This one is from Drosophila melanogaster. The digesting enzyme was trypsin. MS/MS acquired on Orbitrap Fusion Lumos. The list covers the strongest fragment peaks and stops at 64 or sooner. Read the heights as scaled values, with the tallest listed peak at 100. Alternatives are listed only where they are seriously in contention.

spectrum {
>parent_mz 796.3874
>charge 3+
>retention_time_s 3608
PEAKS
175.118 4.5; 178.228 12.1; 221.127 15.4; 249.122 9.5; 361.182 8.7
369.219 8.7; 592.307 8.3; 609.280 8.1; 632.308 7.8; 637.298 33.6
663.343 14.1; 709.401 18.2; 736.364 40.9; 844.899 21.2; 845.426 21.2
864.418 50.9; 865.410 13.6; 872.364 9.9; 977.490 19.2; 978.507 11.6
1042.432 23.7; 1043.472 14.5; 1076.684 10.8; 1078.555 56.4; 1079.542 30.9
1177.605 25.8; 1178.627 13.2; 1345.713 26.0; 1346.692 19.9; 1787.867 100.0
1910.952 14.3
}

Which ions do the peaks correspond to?
175.12 → y1
361.18 → y3
637.30 → y5
736.36 → y6
864.42 → y7
977.49 → y8
1078.56 → y9
1177.61 → y10
1345.71 → y12
249.12 → b2
1042.43 → b9
221.13 → a2

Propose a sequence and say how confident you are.
TFTTYADNQPAVTIQVFEGER
Confidence in the match: 0.99

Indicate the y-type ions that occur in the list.
y1, y3, y5, y6, y7, y8, y9, y10 and y12.